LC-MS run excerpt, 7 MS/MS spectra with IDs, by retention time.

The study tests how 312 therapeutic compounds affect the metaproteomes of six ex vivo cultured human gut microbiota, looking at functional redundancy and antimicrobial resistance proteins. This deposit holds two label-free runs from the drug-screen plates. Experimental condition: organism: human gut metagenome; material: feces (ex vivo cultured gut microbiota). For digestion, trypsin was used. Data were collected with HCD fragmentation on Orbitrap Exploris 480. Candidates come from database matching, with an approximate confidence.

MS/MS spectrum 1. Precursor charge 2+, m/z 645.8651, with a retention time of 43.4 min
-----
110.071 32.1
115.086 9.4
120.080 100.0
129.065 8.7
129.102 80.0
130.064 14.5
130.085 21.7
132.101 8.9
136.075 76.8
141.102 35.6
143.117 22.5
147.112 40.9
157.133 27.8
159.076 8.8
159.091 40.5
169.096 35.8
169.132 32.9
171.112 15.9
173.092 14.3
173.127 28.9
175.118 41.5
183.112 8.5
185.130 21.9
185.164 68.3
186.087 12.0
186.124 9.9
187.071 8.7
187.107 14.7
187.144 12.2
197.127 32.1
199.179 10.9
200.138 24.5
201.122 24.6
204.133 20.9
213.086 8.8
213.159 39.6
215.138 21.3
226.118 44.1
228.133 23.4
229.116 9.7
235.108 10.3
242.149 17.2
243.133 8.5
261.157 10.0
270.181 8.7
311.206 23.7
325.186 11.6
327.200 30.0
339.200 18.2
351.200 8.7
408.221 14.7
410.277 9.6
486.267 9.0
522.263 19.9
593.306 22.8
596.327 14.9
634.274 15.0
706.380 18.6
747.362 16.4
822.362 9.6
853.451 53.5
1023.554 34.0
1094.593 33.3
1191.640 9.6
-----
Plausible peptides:
1. VPAGIFLANGFGK (99%)
Marked peaks:
- 120.080: F immonium
- 129.102: y1-H2O
- 130.085: y1-NH3
- 147.112: y1
- 169.132: a2
- 186.124: y2-H2O
- 187.107: y2-NH3
- 197.127: b2
- 204.133: y2
- 226.118: int(PAG)
- 242.149: int(AGI)
- 325.186: b4
- 339.200: int(PAGI)
- 351.200: y3
- 408.221: y4
- 486.267: int(PAGIF)
- 522.263: y5
- 593.306: y6
- 596.327: y12 2+
- 706.380: y7
- 853.451: y8
- 1023.554: y10
- 1094.593: y11
- 1191.640: y12

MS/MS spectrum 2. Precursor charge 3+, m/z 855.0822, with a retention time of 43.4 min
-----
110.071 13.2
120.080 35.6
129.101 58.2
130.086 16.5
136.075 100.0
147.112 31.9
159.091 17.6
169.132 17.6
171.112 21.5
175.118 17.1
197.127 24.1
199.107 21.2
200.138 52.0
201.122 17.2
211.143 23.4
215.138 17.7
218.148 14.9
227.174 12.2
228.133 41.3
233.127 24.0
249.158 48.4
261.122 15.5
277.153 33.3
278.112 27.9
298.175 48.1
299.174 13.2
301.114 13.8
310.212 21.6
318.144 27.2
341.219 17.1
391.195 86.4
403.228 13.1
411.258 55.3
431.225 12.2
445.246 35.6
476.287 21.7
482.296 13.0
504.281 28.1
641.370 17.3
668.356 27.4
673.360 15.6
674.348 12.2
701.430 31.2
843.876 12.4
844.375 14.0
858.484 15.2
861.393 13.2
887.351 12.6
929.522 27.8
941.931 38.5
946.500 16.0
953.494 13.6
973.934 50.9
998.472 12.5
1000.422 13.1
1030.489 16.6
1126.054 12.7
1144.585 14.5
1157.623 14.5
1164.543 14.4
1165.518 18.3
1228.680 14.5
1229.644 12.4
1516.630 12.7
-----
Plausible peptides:
1. LYNIIPYGIDESGKIDYDEM(+15.99)AK (90%)
Marked peaks:
- 129.101: y1-H2O
- 130.086: y1-NH3
- 136.075: Y immonium
- 147.112: y1
- 200.138: y2-H2O
- 201.122: y2-NH3
- 218.148: y2
- 249.158: a2
- 277.153: b2
- 318.144: int(PYG)
- 341.219: int(NII)
- 391.195: b3
- 431.225: int(IPYG)
- 476.287: a4
- 504.281: b4
- 843.876: y15 2+
- 844.375: y15 2+ M+1
- 887.351: y7
- 941.931: y17-CH4SO 2+
- 973.934: y17 2+
- 998.472: y18-CH4SO 2+
- 1000.422: y8
- 1030.489: y18 2+
- 1144.585: b10-H2O
- 1164.543: b20-H2O 2+
- 1516.630: y13

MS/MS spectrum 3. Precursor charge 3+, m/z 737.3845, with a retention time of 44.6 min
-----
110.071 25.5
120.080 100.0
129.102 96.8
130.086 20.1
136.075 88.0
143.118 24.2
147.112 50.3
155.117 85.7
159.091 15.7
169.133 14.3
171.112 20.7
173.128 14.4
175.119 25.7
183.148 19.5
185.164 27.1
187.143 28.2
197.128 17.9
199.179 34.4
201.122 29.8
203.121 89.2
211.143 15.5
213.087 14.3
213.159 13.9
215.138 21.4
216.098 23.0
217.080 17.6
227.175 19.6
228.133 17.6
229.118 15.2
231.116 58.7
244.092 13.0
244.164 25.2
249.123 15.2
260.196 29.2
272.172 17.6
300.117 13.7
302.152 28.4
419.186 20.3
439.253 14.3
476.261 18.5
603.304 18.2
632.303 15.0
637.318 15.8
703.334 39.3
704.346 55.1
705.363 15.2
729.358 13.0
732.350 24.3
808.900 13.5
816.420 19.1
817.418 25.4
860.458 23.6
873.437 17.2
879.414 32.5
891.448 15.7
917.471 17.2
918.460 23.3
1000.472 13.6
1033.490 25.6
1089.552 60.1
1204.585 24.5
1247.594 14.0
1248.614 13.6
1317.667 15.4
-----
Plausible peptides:
1. VMAFTTNKLDPLFENNDLK (90%)
Marked peaks:
- 120.080: F immonium
- 129.102: y1-H2O
- 130.086: y1-NH3
- 147.112: y1
- 203.121: a2
- 231.116: b2
- 260.196: y2
- 302.152: b3
- 439.253: int(LDPL)
- 603.304: y5
- 732.350: y6
- 879.414: y7
- 918.460: b16 2+
- 1089.552: y9
- 1204.585: y10
- 1317.667: y11

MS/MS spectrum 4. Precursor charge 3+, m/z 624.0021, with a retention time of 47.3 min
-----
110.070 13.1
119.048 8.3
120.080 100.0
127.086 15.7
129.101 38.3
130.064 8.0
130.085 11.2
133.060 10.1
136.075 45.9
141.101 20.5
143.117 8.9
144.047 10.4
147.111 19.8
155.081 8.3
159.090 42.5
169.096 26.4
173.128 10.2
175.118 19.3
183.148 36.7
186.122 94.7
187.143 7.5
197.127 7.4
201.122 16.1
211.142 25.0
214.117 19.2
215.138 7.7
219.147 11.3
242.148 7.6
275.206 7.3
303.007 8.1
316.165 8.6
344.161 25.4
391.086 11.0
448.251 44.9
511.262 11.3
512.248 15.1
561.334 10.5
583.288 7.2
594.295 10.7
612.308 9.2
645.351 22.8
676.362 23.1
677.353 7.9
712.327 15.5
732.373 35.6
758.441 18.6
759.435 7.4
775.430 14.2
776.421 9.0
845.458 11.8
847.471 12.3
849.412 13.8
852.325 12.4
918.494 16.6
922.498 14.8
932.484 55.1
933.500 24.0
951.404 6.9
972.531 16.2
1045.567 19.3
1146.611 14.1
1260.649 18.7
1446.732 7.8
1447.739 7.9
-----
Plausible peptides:
1. NVPLWNTISISGYHIR (99%)
Marked peaks:
- 110.070: H immonium
- 136.075: Y immonium
- 159.090: W immonium
- 175.118: y1
- 186.122: a2
- 214.117: b2
- 511.262: int(PLWN)
- 612.308: int(PLWNT)
- 645.351: y5
- 732.373: y6
- 845.458: y7
- 932.484: y8
- 1045.567: y9
- 1146.611: y10
- 1260.649: y11
- 1446.732: y12
- 1447.739: y12 M+1

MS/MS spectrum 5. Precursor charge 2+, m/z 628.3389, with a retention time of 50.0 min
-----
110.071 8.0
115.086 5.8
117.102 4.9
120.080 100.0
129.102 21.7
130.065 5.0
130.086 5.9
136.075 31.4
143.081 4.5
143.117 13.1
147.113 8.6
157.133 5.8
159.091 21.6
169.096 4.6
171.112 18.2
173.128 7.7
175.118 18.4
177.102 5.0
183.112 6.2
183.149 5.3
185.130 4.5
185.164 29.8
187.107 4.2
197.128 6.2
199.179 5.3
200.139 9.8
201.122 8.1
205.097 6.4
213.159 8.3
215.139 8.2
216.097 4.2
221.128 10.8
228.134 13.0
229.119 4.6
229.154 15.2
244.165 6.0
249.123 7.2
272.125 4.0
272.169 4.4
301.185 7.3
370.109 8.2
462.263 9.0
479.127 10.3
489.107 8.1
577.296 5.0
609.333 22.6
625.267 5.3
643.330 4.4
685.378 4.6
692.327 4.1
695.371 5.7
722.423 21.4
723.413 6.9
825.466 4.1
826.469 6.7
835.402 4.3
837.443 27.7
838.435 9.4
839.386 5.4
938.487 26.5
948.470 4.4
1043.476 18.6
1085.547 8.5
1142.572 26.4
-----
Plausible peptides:
1. IGFTDIFSTVR (99%)
Marked peaks:
- 120.080: F immonium
- 143.117: a2
- 171.112: b2
- 173.128: int(TV-CO)
- 175.118: y1
- 177.102: int(GF-CO)
- 183.112: int(TV-H2O)
- 201.122: int(TV)
- 205.097: int(GF)
- 221.128: int(FT-CO)
- 229.119: int(DI)
- 249.123: int(FT)
- 462.263: y4
- 609.333: y5
- 722.423: y6
- 837.443: y7
- 938.487: y8
- 1085.547: y9
- 1142.572: y10

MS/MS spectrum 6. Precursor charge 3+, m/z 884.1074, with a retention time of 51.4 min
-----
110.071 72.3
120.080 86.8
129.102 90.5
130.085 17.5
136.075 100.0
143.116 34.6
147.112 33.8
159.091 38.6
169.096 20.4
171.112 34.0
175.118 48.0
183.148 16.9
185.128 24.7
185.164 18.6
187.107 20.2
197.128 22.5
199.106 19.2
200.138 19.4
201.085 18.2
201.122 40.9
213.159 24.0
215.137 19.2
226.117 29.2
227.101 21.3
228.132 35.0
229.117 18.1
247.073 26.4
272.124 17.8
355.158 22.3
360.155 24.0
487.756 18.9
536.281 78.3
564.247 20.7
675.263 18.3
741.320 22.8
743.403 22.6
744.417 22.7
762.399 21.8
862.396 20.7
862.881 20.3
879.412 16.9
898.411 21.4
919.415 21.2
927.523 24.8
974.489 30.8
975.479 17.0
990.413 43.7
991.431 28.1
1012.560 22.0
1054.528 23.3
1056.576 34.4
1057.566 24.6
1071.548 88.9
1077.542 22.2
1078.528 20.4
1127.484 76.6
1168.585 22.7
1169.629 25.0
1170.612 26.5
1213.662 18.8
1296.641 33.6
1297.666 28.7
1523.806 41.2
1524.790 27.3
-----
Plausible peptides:
1. (-17.03)-QRYEDLMAHPEQIEAILQQGAAR (90%)
Marked peaks:
- 110.071: H immonium
- 136.075: Y immonium
- 175.118: y1
- 355.158: int(PEQ)
- 360.155: int(DLM)
- 564.247: b9 2+
- 675.263: b5
- 741.320: b12 2+
- 743.403: y7
- 762.399: y14 2+
- 862.396: b14 2+
- 919.415: b7
- 927.523: y9
- 990.413: b8
- 1056.576: y10
- 1127.484: b9
- 1523.806: y14

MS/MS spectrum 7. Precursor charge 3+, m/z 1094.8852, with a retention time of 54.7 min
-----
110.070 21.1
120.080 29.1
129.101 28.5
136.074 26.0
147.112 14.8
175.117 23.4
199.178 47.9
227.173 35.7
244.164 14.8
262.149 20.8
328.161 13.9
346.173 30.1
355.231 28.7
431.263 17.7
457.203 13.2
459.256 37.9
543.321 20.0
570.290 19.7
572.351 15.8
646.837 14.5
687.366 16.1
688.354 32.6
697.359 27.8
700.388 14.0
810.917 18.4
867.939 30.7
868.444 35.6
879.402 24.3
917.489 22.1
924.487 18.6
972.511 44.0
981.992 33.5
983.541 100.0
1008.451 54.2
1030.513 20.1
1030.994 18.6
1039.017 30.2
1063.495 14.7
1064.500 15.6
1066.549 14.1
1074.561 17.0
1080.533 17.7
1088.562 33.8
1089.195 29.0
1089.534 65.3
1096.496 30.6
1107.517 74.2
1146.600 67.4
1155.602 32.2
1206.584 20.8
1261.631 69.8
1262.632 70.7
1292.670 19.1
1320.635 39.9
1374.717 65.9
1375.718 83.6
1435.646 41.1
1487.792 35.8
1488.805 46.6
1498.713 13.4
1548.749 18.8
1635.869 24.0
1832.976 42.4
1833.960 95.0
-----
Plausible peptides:
1. SSLGAVQNRLEHTINNLDNVVENTTTAESR (90%)
Marked peaks:
- 110.070: H immonium
- 175.117: y1
- 262.149: y2
- 457.203: int(NNLD)
- 646.837: b12 2+
- 688.354: b13-H2O 2+
- 697.359: b13 2+
- 810.917: b15 2+
- 867.939: b16 2+
- 868.444: b16 2+ M+1
- 879.402: y8
- 924.487: b17 2+
- 981.992: b18 2+
- 1008.451: y9
- 1030.513: b19-NH3 2+
- 1039.017: b19 2+
- 1064.500: y19 2+
- 1088.562: b20 2+
- 1089.195: p-NH3 3+
- 1089.534: p-NH3 3+ M+1
- 1107.517: y10
- 1155.602: b11
- 1206.584: y11
- 1292.670: b12
- 1320.635: y12
- 1375.718: b13-H2O
- 1435.646: y13
- 1488.805: b14-H2O
- 1548.749: y14